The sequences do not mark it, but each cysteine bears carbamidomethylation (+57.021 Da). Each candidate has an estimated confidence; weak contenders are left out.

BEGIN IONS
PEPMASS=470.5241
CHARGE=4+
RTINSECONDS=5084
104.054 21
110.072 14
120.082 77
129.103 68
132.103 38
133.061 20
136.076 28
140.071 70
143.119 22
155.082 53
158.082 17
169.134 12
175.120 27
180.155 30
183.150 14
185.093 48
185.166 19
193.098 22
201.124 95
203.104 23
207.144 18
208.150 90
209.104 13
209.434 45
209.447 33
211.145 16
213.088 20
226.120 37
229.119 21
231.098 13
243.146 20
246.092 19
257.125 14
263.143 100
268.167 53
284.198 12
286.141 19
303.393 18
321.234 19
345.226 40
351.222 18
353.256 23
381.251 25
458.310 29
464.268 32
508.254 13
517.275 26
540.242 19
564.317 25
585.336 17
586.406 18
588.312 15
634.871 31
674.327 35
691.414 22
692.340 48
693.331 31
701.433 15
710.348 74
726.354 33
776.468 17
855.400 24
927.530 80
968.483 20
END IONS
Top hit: ETPGLIVNKPEDKLGIR
ID confidence: secure, 99%
Alternative assignments: none
Modified residues: none | Precursor error: +5.2 ppm | Share of listed intensity explained: 20% | Backbone bonds with an ion: 11 of 16 | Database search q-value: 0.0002 | Order taken from the database: E1-T2, G4-L5, N8-K9, P10-E11, G15-I16
Peak labels: y1 175.120, a2 203.104, b2-H2O 213.088, b2 231.098, y3 345.226, y6^2+ 351.222, y4 458.310, y8^2+ 464.268, y10^2+ 585.336, y5 586.406, y11^2+ 634.871, y12^2+ 691.414, y6 701.433, y14^2+ 776.468, y8 927.530

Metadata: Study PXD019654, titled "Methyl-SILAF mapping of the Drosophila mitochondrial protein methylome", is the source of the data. Source species: Drosophila melanogaster. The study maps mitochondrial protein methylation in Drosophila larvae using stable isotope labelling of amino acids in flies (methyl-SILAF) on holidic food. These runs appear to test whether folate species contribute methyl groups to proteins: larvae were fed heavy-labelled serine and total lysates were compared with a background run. The proteins underwent trypsin digestion. How were the ions fragmented? By HCD.